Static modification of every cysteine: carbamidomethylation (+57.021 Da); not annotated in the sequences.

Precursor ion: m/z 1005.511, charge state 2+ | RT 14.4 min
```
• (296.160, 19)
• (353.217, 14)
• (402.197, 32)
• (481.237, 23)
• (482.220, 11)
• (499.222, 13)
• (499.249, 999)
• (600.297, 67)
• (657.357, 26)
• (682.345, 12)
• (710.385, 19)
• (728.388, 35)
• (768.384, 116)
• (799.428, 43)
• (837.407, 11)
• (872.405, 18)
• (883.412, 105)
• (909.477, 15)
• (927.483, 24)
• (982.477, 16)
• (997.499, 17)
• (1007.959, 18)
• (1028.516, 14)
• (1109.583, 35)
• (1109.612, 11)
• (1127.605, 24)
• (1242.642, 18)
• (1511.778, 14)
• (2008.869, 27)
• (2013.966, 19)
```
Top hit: AVTVTGQAAQTVDPATPPTGQ, high
Calculated mass: 2009.0065 Da
Share of listed intensity explained: 91%
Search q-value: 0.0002
Observed mass: 2009.007 Da
Specificity: one end was not made by the enzyme
Residues the ladder does not order: A1-Q7, P14-A15, P18-Q21
Annotation:
499.249  y5
768.384  y8
883.412  y9
600.297  y6
799.428  b9
1109.583  b12-H2O
728.388  b8
402.197  y4
657.357  b7
1127.605  b12
927.483  b10
481.237  y5-H2O
710.385  b8-H2O
296.160  int TPP
1242.642  b13
982.477  y10
909.477  b10-H2O
1511.778  b16
353.217  b4-H2O
482.220  y5-NH3

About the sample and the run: Sample: Akkermansia muciniphila ATCC BAA-835. Cleavage enzyme: trypsin. The mass spectrometer used for acquisition was timsTOF Pro.